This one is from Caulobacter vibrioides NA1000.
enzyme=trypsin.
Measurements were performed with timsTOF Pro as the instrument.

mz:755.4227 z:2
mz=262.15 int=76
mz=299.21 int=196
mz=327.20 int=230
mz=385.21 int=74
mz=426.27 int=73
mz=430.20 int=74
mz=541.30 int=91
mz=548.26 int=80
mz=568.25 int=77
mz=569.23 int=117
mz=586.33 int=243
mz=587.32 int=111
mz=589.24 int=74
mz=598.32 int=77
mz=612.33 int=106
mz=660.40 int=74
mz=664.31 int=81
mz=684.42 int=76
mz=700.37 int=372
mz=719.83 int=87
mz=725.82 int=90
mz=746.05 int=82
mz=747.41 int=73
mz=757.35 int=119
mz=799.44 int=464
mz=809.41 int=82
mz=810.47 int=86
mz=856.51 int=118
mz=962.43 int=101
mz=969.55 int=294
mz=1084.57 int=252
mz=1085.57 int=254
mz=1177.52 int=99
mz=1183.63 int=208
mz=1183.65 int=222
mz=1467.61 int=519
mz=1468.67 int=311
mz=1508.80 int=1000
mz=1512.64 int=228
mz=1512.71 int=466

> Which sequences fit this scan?
  GLGVVDGIVNGPGLSR | 0.99

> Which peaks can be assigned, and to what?
y8 at 799.44, y7 at 700.37, y10 at 969.55, y11 isotope at 1085.57, y11 at 1084.57, y6 at 586.33, b4 at 327.20, y12 at 1183.63, a4 at 299.21, b6 at 541.30, b9 at 810.47, b7 at 598.32, y2 at 262.15, int. VDGI at 385.21, b5 at 426.27